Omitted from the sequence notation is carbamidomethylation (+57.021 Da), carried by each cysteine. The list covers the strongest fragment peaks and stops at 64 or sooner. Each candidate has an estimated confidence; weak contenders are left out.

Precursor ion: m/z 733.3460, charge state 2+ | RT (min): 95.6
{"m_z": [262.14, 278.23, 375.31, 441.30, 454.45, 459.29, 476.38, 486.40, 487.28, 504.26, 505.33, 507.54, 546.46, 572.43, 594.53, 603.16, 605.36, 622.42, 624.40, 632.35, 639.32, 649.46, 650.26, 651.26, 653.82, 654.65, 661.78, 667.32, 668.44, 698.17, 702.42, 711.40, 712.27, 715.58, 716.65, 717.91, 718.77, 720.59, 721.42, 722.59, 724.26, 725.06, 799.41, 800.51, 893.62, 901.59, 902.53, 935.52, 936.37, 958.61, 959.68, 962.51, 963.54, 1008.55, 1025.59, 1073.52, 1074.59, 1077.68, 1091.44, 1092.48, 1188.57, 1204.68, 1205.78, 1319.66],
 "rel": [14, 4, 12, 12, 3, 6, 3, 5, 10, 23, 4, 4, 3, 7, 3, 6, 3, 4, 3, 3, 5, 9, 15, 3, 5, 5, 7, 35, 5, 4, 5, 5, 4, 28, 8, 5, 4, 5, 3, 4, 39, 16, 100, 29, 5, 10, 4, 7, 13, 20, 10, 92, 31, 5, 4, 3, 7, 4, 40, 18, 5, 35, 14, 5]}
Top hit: FNLEYPNFYMK, probability 0.99
Calculated monoisotopic mass: 1464.6748 Da
Error: +1.8 ppm
Bonds covered: 8 of 10
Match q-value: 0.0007
Protein: Nucleolar complex protein 4 (NOC4, Q06512)
Location: 330-340
Taxon: Saccharomyces cerevisiae
Precursor neutral mass: 1464.677 Da
Residues the ladder does not order: F1-N2, N7-F8
Annotated peaks: 799.41 = y(6); 962.51 = y(7); 1091.44 = y(8); 724.26 = prec-H2O^2+; 667.32 = b(5); 1204.68 = y(9); 963.54 = y(7) isotope; 800.51 = y(6) isotope; 504.26 = b(4); 1092.48 = y(8) isotope; 650.26 = b(5)-NH3; 262.14 = b(2); 1205.78 = y(9) isotope; 441.30 = y(3); 375.31 = b(3); 487.28 = b(4)-NH3; 649.46 = b(5)-H2O; 639.32 = a(5); 1188.57 = b(9); 1008.55 = b(8)-NH3; 702.42 = y(5); 486.40 = b(4)-H2O; 668.44 = b(5) isotope; 1319.66 = b(10); 1025.59 = b(8); 505.33 = b(4) isotope; 278.23 = y(2); 1073.52 = y(8)-H2O; 476.38 = a(4); 546.46 = y(8)^2+; 651.26 = b(5)-NH3 isotope

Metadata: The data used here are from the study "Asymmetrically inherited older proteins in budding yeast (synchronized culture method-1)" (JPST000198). Source species: Saccharomyces cerevisiae. The study looks for older proteins that are asymmetrically kept by budding yeast mother cells during division. Cells were synchronized in G1 with alpha-factor mating pheromone, then grown through one cycle while newly made proteins were labelled with a stable isotope amino acid. Mother and daughter cells were then separated and analysed in three datasets, each split into fractions. Experimental condition: material: mother cells; treatment: alpha-factor synchronization; time: one cell cycle after G1 release; fraction: fraction 10. Proteins were cut into peptides with trypsin. For these measurements the instrument was LTQ Orbitrap. Fragment tolerance: 0.5 m/z.